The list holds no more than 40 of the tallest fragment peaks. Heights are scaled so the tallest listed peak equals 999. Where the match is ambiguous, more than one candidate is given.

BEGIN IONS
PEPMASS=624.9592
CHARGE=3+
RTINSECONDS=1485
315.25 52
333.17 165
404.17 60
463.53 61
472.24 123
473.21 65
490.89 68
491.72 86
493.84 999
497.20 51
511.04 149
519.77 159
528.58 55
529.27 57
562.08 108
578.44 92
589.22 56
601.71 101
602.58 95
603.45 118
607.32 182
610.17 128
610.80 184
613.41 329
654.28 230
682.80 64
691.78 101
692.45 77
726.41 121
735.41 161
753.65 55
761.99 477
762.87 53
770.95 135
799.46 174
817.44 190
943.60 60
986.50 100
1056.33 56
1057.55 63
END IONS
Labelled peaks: 761.99 (b14-H2O++), 613.41 (a6), 654.28 (y6), 817.44 (y7), 799.46 (b15++ or y7-H2O), 333.17 (y3), 735.41 (b13++), 519.77 (b10-H2O++), 770.95 (b14++), 610.17 (b11++), 472.24 (b9++), 726.41 (b13-H2O++), 691.78 (b12++), 682.80 (b12-H2O++), 404.17 (y4), 943.60 (b9), 1056.33 (b10), 315.25 (y3-H2O)
Proposed peptides: {"HAIGM[Oxidation]DNTSLYYSAGTR": "90%"}
Mods: oxidation on M5 | Matched intensity: 49% | Bond coverage: 6 of 16 | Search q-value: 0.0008 | Protein: Nucleoside phosphorylase, putative (Tb08.29H22.830, Q57VZ2) | Position in protein: 158-174 | Measured neutral mass: 1871.856 Da

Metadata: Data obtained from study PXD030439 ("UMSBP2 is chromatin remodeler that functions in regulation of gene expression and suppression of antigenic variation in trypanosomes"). The sample analysed here came from Trypanosoma brucei. Cell lysate passed over TbUMSBP2 affinity column; high-salt eluates separated by SDS-PAGE, bands excised and trypsin-digested; peptides analysed by LC-MS/MS on LTQ Orbitrap. Sample conditions: material: cell lysate; treatment: affinity pull-down with TbUMSBP2 bait; extract: high-salt eluate, SDS-PAGE gel band, tryptic digest. Proteins were proteolysed with trypsin. Data were collected with CID fragmentation on LTQ Orbitrap. MS2 resolution: low (0.5 m/z tolerance).